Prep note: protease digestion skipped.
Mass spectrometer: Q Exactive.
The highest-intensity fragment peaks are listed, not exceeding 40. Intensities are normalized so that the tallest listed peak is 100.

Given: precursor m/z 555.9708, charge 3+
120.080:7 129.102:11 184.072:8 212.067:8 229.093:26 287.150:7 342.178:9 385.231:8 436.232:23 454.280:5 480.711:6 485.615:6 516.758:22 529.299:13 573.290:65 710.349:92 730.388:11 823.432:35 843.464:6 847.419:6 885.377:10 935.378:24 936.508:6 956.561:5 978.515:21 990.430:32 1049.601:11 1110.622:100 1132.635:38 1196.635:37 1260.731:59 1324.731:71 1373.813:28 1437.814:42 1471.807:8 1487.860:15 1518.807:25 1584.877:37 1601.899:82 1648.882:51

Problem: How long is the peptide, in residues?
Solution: The peptide is 13 residues long.

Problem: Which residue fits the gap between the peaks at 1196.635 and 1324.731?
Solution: The two peaks differ by 128.096; this matches lysine (K), residue mass 128.095.

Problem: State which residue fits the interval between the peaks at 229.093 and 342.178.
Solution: Observed 113.085, residue mass 113.084, matched to leucine or isoleucine (L/I).

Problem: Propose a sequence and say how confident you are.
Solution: NNLKM(+15.99)LLLHHNRF
Confidence: secure
Lower-ranked matches: n/a

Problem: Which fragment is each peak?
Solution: 710.349 is y5, 1324.731 is y10, 573.290 is y4, 1260.731 is y10-CH4SO, 1437.814 is y11, 1132.635 is y9-CH4SO, 1196.635 is y9, 823.432 is y6, 1373.813 is y11-CH4SO, 229.093 is b2, 436.232 is y3, 1487.860 is y12-CH4SO, 1049.601 is y8, 730.388 is b6, 342.178 is b3, 212.067 is b2-NH3, 287.150 is y4²⁺, 120.080 is imm(F), 936.508 is y7, 956.561 is b8